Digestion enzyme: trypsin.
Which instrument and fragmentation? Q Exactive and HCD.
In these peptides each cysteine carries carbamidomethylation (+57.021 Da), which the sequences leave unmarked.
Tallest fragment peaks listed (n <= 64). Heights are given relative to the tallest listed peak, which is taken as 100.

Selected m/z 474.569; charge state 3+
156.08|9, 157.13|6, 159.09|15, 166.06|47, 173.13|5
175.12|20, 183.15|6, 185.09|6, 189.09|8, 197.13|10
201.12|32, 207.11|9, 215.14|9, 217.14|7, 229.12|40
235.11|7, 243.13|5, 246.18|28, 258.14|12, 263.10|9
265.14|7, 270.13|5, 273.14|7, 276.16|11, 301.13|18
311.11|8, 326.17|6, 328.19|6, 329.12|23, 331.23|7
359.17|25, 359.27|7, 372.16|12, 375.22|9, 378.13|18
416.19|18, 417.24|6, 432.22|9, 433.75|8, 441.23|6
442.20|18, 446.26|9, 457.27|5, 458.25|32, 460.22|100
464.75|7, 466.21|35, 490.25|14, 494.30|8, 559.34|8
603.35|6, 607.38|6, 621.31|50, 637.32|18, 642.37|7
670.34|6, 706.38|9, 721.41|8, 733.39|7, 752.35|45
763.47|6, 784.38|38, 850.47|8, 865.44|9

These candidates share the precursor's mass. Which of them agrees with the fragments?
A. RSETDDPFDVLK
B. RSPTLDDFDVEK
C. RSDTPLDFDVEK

The answer is C. Tally of matched b and y ions: 1 for A, 6 for B and 9 for C.

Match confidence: 0.99
Peak annotations:
* 258.14 = y2-H2O
* 270.13 = b5-H2O^2
* 276.16 = y2
* 326.17 = internal PLD
* 359.17 = b3
* 375.22 = y3
* 378.13 = internal DFD
* 432.22 = a4
* 442.20 = b4-H2O
* 460.22 = b4
* 490.25 = y4
* 637.32 = y5
* 670.34 = b6
* 752.35 = y6
* 865.44 = y7